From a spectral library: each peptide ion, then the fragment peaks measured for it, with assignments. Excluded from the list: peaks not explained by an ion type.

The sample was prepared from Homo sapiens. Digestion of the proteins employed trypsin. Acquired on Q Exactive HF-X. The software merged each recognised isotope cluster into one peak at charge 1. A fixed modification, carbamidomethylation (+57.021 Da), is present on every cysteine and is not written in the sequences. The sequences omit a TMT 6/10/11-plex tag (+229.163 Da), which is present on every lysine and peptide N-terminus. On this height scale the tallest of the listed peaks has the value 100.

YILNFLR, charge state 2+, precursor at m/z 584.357
112.0872 7 immonium R-NH3
120.0811 69 immonium F
136.0761 17 immonium Y
158.0929 17 y1-NH3
175.1196 77 y1
228.1350 9 LN internal
230.1711 100 cleaved tag
271.1774 13 y2-NH3
288.2040 6 y2
365.2397 13 a1
375.2037 9 LNF internal
393.2346 30 b1
478.3241 6 a2
506.3193 38 b2
532.2903 6 y4-NH3
619.4033 28 b3
662.4006 11 y5
705.4513 5 a4
733.4473 58 b4
775.4853 14 y6
852.5214 10 a5
880.5160 17 b5
1167.7120 98 precursor
Chance of being right: 99%

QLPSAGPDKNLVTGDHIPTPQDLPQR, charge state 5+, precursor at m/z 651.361
110.0714 89 immonium H
175.1194 37 y1
200.6192 10 y3^2+
226.1191 25 PQ internal
230.1708 67 cleaved tag
310.1154 12 GDH internal
330.2345 12 a1
341.1464 33 PQD internal
358.2295 87 b1
383.2045 21 y3-NH3
400.2311 74 y3
411.1631 24 TGDH internal
443.3187 12 a2
471.3139 100 b2
513.3156 57 y4
570.3462 16 PDK internal
628.3423 25 y5
637.3887 34 b4-H2O
655.3990 27 b4
684.3895 20 PDKN internal
726.4366 15 b5
783.4582 18 b6
797.4744 12 PDKNL internal
853.4537 31 y7
1051.5554 64 y9
1466.8406 22 b10
1579.9250 22 b11
1952.0891 30 b15
2061.1550 19 a16
2089.1487 24 b16
Chance of being right: 99%

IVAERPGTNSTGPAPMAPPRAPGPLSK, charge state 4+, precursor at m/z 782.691
230.1710 19 cleaved tag
315.2604 3 a1
343.2552 5 b1
376.2769 4 y1
442.3237 2 b2
463.3093 3 y2
673.4464 3 y4
798.5059 3 b5
827.5222 8 y6
898.5596 3 y7
1231.7408 6 y10-NH3
1248.7657 8 y10
1319.8037 3 y11
1412.7743 5 b12
1547.8987 11 y13
1552.8696 4 a14
1580.8645 13 b14
1715.9915 3 y15
1773.0103 4 y16
1808.9594 6 b16
1879.9958 6 b17
2230.2051 4 b20
2330.2522 4 y22
2486.3604 2 y23
2785.5083 8 y26
3127.7588 100 precursor
Chance of being right: 99%